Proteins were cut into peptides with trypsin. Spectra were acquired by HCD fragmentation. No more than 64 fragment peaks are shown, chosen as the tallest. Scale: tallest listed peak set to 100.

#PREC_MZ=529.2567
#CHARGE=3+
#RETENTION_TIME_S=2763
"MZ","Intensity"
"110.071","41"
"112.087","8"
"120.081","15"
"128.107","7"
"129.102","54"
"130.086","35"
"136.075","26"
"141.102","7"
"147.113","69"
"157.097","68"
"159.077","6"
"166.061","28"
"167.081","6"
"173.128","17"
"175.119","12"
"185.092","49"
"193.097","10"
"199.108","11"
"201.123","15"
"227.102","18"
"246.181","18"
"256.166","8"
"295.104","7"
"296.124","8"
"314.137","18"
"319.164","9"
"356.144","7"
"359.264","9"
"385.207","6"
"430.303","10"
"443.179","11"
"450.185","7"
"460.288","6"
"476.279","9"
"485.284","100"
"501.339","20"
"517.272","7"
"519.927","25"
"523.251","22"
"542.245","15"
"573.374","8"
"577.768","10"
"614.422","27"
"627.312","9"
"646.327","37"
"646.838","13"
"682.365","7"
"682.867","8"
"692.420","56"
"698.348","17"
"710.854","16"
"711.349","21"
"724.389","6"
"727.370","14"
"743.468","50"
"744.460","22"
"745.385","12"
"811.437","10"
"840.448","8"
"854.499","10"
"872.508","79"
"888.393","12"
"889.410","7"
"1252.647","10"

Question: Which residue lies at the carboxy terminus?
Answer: K = lysine.

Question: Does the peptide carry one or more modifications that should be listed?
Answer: Yes, it carries formylation on the N-terminus.

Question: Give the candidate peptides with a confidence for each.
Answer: [Formyl]-HEGFERDLAALGDK - probable

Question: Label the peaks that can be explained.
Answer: 147.113 = y1, 319.164 = y3, 646.327 = y12 2+, 710.854 = y13 2+, 166.061 = b1, 295.104 = b2, 450.185 = b7 2+, 542.245 = b9 2+, 577.768 = b10 2+, 129.102 = y1-H2O, 130.086 = y1-NH3, 523.251 = p-H2O 3+, 256.166 = int. LAA, 110.071 = immonium H, 112.087 = immonium R-NH3, 120.081 = immonium F

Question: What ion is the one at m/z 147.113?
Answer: m/z 147.113: y1, the last residue (K), charge 1+.